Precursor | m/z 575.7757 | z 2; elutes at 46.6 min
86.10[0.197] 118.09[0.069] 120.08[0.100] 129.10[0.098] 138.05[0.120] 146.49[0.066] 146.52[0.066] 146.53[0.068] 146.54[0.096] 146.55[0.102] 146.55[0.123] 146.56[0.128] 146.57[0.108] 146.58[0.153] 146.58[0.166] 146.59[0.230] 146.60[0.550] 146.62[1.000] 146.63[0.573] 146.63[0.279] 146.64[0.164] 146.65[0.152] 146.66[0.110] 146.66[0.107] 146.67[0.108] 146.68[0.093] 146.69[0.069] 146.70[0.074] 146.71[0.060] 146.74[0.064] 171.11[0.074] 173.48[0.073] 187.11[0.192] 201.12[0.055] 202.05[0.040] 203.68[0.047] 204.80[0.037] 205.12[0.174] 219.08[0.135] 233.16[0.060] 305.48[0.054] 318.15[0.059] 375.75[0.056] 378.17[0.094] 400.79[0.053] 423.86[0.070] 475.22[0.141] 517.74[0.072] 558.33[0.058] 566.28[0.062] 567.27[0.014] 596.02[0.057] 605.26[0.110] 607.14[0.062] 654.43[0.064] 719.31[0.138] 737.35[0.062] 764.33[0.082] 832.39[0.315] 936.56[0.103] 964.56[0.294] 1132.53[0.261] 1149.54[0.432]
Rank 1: AM(ox)VTGENINSV, 0.99
Error: +2.8 ppm
Matched intensity: 16%
Backbone bonds with an ion: 7 of 10
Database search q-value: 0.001
Protein match: Protein DOP1A (DOP1A, Q5JWR5)
Residues the ladder does not order: A1-M2, T4-E6
Matched peaks: 118.09: y1, 205.12: y2, 219.08: b2, 318.15: b3, 605.26: b6, 719.31: b7, 832.39: b8, 187.11: y2-18, 567.27: precursor-17^2, 86.10: Imm-L/I

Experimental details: The biological material was derived from Homo sapiens. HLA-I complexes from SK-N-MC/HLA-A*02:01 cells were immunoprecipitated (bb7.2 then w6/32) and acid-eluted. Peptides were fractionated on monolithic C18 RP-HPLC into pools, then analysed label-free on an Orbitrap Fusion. Sample preparation did not include digestion with a protease. Instrument: Orbitrap Fusion.